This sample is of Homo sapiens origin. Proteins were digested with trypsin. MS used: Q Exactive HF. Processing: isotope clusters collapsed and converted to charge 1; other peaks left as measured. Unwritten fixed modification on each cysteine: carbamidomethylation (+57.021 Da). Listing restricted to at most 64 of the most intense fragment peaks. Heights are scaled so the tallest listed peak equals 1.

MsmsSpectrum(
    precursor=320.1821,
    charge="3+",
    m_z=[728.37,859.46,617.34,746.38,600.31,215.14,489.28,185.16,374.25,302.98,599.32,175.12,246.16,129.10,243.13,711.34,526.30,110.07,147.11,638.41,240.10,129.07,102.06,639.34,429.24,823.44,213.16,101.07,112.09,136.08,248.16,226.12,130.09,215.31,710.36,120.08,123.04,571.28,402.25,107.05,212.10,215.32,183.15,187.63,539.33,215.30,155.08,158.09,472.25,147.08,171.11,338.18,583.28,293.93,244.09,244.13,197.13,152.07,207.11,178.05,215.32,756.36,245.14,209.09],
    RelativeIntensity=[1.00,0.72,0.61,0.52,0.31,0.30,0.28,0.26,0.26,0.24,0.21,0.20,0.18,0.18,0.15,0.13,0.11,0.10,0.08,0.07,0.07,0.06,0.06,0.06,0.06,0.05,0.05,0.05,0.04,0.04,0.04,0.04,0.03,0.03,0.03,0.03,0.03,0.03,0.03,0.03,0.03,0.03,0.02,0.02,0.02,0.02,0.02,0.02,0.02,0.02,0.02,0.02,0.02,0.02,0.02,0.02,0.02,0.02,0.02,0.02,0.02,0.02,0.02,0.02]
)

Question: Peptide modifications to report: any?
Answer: No, none.

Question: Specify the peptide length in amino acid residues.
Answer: Its length is 8 residues.

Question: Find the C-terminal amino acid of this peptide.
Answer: R (arginine).

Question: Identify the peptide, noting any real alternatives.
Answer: VLEQDKAR, probability 99%

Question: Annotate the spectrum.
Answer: 101.07 -> imm Q, 102.06 -> imm E, 112.09 -> imm R-NH3, 158.09 -> y1-NH3, 175.12 -> y1, 185.16 -> a2, 187.63 -> y3++, 213.16 -> b2, 215.14 -> int. LE-CO, 243.13 -> int. LE, 244.09 -> int. QD, 244.13 -> int. DK, 245.14 -> y4++, 246.16 -> y2, 374.25 -> y3, 472.25 -> y4-NH3, 489.28 -> y4, 599.32 -> y5-H2O, 600.31 -> y5-NH3, 617.34 -> y5, 728.37 -> y6-H2O, 746.38 -> y6, 859.46 -> y7